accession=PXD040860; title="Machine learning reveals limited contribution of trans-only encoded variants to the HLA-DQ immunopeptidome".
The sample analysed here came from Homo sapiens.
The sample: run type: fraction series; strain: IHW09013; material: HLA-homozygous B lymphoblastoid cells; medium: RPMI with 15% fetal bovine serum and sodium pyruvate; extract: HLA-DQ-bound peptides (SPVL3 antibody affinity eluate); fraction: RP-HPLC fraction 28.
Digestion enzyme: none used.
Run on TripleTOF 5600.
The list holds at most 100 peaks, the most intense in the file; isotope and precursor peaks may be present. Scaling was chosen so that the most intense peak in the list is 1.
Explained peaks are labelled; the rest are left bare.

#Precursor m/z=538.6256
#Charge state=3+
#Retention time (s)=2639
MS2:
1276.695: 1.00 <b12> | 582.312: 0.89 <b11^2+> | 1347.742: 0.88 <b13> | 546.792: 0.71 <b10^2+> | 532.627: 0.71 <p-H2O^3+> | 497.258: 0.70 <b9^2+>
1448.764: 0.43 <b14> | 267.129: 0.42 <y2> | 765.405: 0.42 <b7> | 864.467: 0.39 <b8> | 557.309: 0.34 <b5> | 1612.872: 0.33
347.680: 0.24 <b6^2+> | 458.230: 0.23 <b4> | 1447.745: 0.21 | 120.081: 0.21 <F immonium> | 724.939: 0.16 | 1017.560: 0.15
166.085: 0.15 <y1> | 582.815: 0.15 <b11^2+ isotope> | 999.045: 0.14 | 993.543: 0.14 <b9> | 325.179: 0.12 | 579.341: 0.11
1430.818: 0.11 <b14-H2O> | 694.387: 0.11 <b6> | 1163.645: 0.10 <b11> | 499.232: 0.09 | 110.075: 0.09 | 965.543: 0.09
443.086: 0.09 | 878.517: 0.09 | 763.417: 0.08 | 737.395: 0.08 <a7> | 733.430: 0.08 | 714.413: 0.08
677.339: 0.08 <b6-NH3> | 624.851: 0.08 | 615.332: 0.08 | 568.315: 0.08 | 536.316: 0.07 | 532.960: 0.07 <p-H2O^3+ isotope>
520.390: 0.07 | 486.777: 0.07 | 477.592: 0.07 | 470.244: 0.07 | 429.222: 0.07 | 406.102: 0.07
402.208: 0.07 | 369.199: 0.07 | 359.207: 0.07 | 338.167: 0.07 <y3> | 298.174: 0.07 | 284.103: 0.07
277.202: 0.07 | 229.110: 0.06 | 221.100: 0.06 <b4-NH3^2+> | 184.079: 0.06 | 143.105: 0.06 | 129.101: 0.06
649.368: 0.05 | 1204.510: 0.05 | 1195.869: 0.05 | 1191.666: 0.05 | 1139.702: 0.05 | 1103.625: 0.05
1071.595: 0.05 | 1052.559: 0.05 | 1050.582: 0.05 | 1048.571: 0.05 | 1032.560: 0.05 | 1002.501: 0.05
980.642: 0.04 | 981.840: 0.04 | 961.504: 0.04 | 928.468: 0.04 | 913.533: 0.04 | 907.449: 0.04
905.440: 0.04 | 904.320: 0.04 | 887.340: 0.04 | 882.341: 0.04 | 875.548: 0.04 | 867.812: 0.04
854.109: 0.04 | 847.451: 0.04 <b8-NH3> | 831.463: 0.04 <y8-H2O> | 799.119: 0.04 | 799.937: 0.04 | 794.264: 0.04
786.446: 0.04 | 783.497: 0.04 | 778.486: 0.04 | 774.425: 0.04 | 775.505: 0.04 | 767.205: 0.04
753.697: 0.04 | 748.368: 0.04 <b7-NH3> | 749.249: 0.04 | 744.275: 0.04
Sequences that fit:
1) DSRVVHAVEVALATF	99%
Formula: C72H116N20O22
Calculated mass: 1612.8573 Da
Mass error: -1.4 ppm
Explained intensity: 64%
Bonds covered: 11 of 14
Species: Bos taurus
Measured neutral mass: 1612.855 Da